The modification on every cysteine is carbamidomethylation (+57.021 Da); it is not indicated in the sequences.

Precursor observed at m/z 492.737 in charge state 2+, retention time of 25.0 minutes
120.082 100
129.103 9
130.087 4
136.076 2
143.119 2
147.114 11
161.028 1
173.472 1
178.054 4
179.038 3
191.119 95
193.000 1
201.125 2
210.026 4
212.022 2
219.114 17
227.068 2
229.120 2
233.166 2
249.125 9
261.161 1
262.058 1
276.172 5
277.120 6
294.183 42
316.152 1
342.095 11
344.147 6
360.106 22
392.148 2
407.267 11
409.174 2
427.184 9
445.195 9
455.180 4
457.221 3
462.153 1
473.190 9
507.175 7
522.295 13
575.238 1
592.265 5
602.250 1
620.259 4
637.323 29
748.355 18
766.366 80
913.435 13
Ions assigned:
147.114	y1 +K
294.183	y2 +F
407.267	y3 +I
522.295	y4 +D
637.323	y5 +D
766.366	y6 +E
913.435	y7 +F
457.221	y7++
219.114	b2 +AF
129.103	y1-H2O
130.087	y1-NH3
276.172	y2-H2O
748.355	y6-H2O
191.119	a2
201.125	DI-CO internal
229.120	DI internal
233.166	IF-CO internal
249.125	FE-CO internal
261.161	IF internal
277.120	FE internal
342.095	EDD-H2O internal
344.147	DDI internal
360.106	EDD internal
392.148	FED internal
473.190	EDDI internal
507.175	FEDD internal
120.082	imm F
Leading candidate: AFEDDIFK, 0.99
Elemental formula: C46H65N9O15
Calculated mass: 983.4600 Da
Share of listed intensity explained: 90%
Bonds covered: 7 of 7
Source protein: Glutamate synthase (NADPH) large chain (KsCSTR_24380, Q1Q3W5)
Protein positions: 381-388
Measured neutral mass: 983.459 Da
Termini: one end was not made by the enzyme

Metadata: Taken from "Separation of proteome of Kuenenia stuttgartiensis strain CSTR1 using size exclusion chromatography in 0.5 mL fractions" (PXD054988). Sampled organism(s): Candidatus Kuenenia stuttgartensis. Recorded for this sample: run type: fraction series; strain: CSTR1; material: cell extract; extract: size exclusion fraction F4 (0.5 mL); fraction: F4. Digestion was done with trypsin. The instrument was Orbitrap Fusion, and the fragmentation method was HCD.